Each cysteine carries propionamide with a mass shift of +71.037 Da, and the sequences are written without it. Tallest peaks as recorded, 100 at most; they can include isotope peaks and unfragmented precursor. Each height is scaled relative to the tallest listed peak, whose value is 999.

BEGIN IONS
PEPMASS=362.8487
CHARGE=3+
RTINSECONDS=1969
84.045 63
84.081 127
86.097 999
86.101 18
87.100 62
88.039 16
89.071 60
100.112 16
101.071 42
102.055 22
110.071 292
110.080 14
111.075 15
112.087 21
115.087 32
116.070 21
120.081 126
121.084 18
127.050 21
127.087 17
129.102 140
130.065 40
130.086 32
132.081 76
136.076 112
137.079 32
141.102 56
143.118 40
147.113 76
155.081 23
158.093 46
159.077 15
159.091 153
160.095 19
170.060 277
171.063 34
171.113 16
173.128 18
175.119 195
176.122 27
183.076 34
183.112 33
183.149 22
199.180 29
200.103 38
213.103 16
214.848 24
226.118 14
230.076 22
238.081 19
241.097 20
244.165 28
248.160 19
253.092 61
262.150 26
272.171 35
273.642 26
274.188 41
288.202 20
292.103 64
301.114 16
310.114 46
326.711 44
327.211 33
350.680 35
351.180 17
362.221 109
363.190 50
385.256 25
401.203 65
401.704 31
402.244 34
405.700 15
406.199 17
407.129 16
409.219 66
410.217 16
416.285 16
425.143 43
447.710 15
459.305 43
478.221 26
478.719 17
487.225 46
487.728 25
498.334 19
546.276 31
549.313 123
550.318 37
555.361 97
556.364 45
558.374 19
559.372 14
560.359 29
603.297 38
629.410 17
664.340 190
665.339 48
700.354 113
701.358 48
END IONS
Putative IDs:
#1 IGDHDFQVR (confidence 99%)
Elemental formula: C47H71N15O15; Calculated monoisotopic mass: 1085.5254 Da; Error: -1.0 ppm; Share of listed intensity explained: 49%; Bonds covered: 8 of 8; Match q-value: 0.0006
Peak assignments: imm. L/I (86.097), imm. H (110.071), y1 (175.119), y5 (664.340), imm. F (120.081), y4 (549.313), y6^2+ (401.203), imm. Q-NH3 (84.045), imm. L/I 13C (87.100), DH internal (253.092), y5 13C (665.339), GDH internal (310.114), y1-NH3 (158.093), y8^2+ (487.225), GDHD internal (425.143), imm. Q (101.071), y2 (274.188), a2 (143.118), y4 13C (550.318), y3 (402.244), y6^2+ 13C (401.704), y1 13C (176.122), y8-H2O^2+ (478.221), y8^2+ 13C (487.728), imm. R-NH3 (112.087), imm. F 13C (121.084), y8-H2O^2+ 13C (478.719), imm. D (88.039), b2 (171.113), imm. H 13C (111.075), b8-H2O^2+ (447.710)
Likely also present: WAQPGHFSR, charge 3, m/z 362.51; its peaks: y2 (262.150), y3 (409.219), y4 (546.276), y5 (603.297), y6 (700.354)

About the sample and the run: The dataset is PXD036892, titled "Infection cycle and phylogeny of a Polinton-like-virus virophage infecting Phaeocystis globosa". Sample conditions: method: Q Exactive HF. The digest was prepared with trypsin. The experiment used HCD for fragmentation.